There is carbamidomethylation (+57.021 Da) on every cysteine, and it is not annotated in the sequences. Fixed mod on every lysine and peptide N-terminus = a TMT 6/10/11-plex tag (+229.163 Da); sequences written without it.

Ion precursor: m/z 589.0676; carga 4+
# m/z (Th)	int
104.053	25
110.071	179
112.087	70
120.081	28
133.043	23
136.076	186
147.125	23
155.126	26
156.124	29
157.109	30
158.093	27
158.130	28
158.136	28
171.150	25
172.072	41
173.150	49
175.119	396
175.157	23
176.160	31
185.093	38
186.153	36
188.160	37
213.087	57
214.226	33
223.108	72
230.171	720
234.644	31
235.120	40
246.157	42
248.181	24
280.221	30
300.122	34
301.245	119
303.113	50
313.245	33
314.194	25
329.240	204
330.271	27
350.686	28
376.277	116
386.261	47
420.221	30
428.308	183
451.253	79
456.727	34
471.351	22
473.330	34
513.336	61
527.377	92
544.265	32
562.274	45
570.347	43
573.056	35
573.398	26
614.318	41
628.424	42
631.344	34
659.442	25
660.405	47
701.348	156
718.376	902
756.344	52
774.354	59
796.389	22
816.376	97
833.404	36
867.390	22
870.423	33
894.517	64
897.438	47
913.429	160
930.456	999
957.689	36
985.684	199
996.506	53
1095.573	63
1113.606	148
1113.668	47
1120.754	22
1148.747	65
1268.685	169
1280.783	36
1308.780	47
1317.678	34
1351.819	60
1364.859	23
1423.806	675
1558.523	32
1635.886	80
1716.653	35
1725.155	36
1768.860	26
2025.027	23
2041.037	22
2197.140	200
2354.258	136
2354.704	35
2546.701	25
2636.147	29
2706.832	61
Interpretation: VVVTKYCDPDSYHRR, confident
Molecular formula: C98[13C]8H167N27[15N]2O29S
Calculated mass: 2352.2414 Da
Mass error: -0.1 ppm
Bond coverage: 13 of 14
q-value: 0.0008
Protein match: Splicing factor U2AF 65 kDa subunit (U2AF2, P26368)
Location: 458-472
Taxon: Homo sapiens
Observed mass: 2352.241 Da
Marked peaks:
ion	m/z
y7	930.456
y5	718.376
tag ion	230.171
b8	1423.806
y1	175.119
b1	329.240
b5	985.684
Imm-Y	136.076
b2	428.308
Imm-H	110.071
y7-NH3	913.429
y5-NH3	701.348
a1	301.245
y6-NH3	816.376
b3	527.377
b10	1635.886
y3-NH3	451.253
Imm-R-NH3	112.087
b6	1148.747
int DP	213.087
int PDSYHR	756.344
b7	1308.780
b4	628.424
y4-NH3	614.318
int DP-CO	185.093
a7	1280.783
y6	833.404
a5	957.689
y7-H2O++	456.727
int PDS	300.122
y4	631.344
int SYHR	544.265
y3++	234.644
y1-H2O	157.109
y5-H2O++	350.686
y1-NH3	158.093
y2-NH3	314.194
Imm-C(cam)	133.043
y14	2025.027
int KYCD	796.389
a6	1120.754

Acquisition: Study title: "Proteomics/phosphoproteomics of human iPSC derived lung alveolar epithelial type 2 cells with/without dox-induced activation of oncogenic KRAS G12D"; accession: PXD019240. The sample material stems from Homo sapiens. Enzyme used for proteolysis: trypsin. The instrument used was Q Exactive HF-X. Fragment peaks have been charge-reduced to 1+ wherever their charge could be determined.